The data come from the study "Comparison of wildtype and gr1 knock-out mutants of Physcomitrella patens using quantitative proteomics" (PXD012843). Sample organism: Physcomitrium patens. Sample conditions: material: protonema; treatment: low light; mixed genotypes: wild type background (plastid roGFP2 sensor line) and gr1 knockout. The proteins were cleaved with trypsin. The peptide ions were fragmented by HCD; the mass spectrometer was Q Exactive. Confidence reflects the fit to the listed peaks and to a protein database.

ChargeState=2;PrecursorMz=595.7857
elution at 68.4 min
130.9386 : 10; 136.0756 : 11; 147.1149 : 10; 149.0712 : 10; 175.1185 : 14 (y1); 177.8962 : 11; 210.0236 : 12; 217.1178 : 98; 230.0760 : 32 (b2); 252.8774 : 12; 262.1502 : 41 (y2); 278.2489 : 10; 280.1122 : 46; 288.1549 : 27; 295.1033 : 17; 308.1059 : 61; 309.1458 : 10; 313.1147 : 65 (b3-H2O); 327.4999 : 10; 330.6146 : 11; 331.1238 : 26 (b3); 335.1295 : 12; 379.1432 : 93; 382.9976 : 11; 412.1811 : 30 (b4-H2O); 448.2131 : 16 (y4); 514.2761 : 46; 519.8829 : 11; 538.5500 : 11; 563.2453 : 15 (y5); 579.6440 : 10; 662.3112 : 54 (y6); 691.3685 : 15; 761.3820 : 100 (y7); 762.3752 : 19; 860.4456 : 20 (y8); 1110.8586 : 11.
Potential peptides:
1. DNTVVVDADSR	very strong
Formula: C47H79N15O21 | Calculated mass: 1189.5575 Da | Source protein: Pectate lyase superfamily protein domain-containing protein (LOC112286379, A0A2K1K3Y9) | Species: Physcomitrium patens | Residues the ladder does not order: D1-N2, A8-D9